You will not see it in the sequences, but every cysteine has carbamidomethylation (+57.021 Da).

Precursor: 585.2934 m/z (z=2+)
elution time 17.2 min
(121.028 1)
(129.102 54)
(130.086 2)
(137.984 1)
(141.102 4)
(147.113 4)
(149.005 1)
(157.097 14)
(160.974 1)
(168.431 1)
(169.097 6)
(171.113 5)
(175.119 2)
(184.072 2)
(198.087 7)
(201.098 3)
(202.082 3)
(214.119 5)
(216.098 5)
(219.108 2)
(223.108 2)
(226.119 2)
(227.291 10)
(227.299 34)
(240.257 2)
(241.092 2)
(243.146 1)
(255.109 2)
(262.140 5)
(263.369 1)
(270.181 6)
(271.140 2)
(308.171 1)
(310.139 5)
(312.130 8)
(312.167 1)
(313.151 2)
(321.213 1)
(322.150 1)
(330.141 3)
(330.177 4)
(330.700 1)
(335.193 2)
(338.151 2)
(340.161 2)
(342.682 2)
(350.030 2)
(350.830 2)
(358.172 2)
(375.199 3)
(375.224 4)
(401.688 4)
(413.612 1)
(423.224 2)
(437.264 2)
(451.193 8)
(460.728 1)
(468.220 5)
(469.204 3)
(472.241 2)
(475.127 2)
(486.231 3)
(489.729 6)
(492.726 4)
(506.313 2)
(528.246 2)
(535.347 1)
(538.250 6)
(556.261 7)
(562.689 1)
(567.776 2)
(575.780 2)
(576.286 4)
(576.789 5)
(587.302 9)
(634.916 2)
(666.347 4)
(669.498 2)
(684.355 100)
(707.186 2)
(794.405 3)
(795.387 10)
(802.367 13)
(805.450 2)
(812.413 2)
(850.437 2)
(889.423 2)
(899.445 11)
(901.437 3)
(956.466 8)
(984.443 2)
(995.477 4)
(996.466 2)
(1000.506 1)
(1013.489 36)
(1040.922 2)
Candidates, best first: {"GVGGSQPPDIDK": "almost certain"}
Modifications: none | Chemical formula: C49H80N14O19 | Error: -0.1 ppm | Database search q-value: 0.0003 | Neutral mass: 1168.572 Da | Order not shown by the fragments: G1-V2, P8-D9
Peak annotations: 147.113 (y1), 262.140 (y2), 375.224 (y3), 587.302 (y5), 684.355 (y6), 342.682 (y6^2), 812.413 (y7), 899.445 (y8), 956.466 (y9), 1013.489 (y10), 157.097 (b2), 214.119 (b3), 271.140 (b4), 358.172 (b5), 486.231 (b6), 130.086 (y1-NH3), 472.241 (y4-H2O), 666.347 (y6-H2O), 794.405 (y7-H2O), 795.387 (y7-NH3), 995.477 (y10-H2O), 996.466 (y10-NH3), 340.161 (b5-H2O), 468.220 (b6-H2O), 469.204 (b6-NH3), 129.102 (a2), 243.146 (a4), 330.177 (a5), 576.286 (precursor-H2O^2), 184.072 (internal-GGS-H2O), 198.087 (internal-SQ-H2O), 202.082 (internal-GGS), 216.098 (internal-SQ), 226.119 (internal-QP), 310.139 (internal-PPD), 313.151 (internal-SQP), 330.141 (internal-GGSQ), 423.224 (internal-PPDI), 538.250 (internal-PPDID), 576.789 (precursor-H2O^2+i)

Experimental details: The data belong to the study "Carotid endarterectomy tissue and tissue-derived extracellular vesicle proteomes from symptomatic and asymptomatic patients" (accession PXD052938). The sample comes from Homo sapiens. Digestion enzyme: trypsin. MS/MS on Orbitrap Exploris 480, fragmentation by HCD.